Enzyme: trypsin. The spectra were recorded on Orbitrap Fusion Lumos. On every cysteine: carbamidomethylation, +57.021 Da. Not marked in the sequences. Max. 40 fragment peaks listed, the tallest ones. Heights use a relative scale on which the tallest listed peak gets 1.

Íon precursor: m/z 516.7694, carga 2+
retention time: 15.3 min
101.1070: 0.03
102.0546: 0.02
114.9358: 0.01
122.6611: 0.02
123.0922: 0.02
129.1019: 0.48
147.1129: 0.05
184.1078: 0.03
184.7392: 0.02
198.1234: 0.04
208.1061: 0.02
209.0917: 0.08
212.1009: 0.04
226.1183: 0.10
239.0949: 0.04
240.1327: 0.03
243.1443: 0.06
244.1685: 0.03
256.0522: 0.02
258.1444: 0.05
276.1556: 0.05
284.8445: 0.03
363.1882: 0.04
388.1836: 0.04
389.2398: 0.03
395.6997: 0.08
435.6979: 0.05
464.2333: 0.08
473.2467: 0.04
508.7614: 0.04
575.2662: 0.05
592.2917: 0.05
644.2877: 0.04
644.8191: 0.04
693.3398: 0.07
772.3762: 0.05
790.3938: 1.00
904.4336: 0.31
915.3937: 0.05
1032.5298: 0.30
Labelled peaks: y1 at 147.1129 | y2 at 276.1556 | y3 at 363.1882 | y4 at 464.2333 | y5 at 592.2917 | y6 at 693.3398 | y7 at 790.3938 | y7^2+ at 395.6997 | y8 at 904.4336 | b2 at 243.1443 | y1-H2O at 129.1019 | y2-H2O at 258.1444 | y5-NH3 at 575.2662 | y7-H2O at 772.3762 | b2-NH3 at 226.1183 | a1 at 101.1070 | precursor at 1032.5298 | internal NP-CO at 184.1078 | internal NP at 212.1009 | internal PTQTSE at 644.2877 | imm E at 102.0546
Peptide matches:
#1 KNPTQTSEK [0.99]
Mods: none; Elemental formula: C42H73N13O17; Backbone bonds with an ion: 8 of 8; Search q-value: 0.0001